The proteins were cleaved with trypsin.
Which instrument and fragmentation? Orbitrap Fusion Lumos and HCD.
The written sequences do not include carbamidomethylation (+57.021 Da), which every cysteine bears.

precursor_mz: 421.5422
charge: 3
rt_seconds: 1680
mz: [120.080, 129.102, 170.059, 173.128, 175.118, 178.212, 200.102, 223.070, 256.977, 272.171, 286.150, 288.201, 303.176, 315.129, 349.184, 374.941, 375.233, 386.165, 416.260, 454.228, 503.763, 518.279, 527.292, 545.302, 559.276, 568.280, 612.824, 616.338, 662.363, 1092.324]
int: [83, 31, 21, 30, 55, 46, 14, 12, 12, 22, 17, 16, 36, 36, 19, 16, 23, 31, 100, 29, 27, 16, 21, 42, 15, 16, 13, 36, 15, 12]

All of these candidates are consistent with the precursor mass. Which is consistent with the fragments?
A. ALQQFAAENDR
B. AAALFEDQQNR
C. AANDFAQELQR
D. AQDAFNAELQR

The answer is D.

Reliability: very strong
Fragment ions: 120.080 is imm F, 175.118 is y1, 200.102 is b2, 286.150 is y2-NH3, 303.176 is y2, 315.129 is b3, 386.165 is b4, 416.260 is y3, 527.292 is y4-H2O, 545.302 is y4, 616.338 is y5